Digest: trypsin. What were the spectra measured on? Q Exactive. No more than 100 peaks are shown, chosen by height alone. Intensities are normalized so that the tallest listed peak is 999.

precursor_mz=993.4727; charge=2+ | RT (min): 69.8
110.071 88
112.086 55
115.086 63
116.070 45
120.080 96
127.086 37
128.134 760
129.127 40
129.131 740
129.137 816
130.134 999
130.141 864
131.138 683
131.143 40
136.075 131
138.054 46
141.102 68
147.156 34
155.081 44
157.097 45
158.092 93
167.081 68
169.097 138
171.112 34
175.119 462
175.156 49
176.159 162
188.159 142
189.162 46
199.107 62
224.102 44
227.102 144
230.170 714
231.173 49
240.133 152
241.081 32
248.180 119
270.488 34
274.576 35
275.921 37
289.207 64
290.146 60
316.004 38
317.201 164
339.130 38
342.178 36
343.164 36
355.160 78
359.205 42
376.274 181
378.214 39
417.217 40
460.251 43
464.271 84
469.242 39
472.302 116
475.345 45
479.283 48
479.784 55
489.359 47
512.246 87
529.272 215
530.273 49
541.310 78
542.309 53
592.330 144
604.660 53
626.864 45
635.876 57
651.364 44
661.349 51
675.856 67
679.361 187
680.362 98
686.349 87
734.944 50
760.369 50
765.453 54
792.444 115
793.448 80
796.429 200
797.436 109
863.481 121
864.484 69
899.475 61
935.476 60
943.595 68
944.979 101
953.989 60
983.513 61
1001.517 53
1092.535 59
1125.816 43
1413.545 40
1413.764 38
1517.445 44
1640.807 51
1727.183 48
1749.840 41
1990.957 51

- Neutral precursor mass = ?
  Computed: 1984.931 Da. Method: (m/z − 1.00728) × 2.

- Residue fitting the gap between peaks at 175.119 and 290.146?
  The spacing comes out at 115.027. That corresponds to aspartate (D), residue mass 115.027.

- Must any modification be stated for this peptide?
  Yes, as follows: a TMT 6/10/11-plex tag on the N-terminus, carbamidomethylation on C7 and phosphorylation on S8.

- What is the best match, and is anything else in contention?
  #1 [TMT6plex]-SFQSLAC[Carbamidomethyl]S[Phospho]PGLPAADR, probability 99%

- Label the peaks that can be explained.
  130.134 is reporter ion | 130.141 is reporter ion | 129.137 is reporter ion | 128.134 is reporter ion | 129.131 is reporter ion | 230.170 is tag ion | 131.138 is reporter ion | 175.119 is y1 | 529.272 is y5 | 796.429 is y8 | 679.361 is b4 | 317.201 is b1 | 240.133 is int PAA | 592.330 is b3 | 863.481 is b6 | 792.444 is b5 | 797.436 is y8 13C | 680.362 is b4 13C | 120.080 is imm(F) | 158.092 is y1-NH3 | 512.246 is y5-NH3 | 464.271 is b2 | 793.448 is b5 13C | 355.160 is int PAAD | 864.484 is b6 13C | 289.207 is a1 | 290.146 is y2 | 1092.535 is b8-H3PO4 | 112.086 is imm(R-NH3) | 661.349 is b4-H2O | 530.273 is y5 13C | 231.173 is tag ion 13C | 651.364 is a4 | 129.127 is reporter ion | 131.143 is reporter ion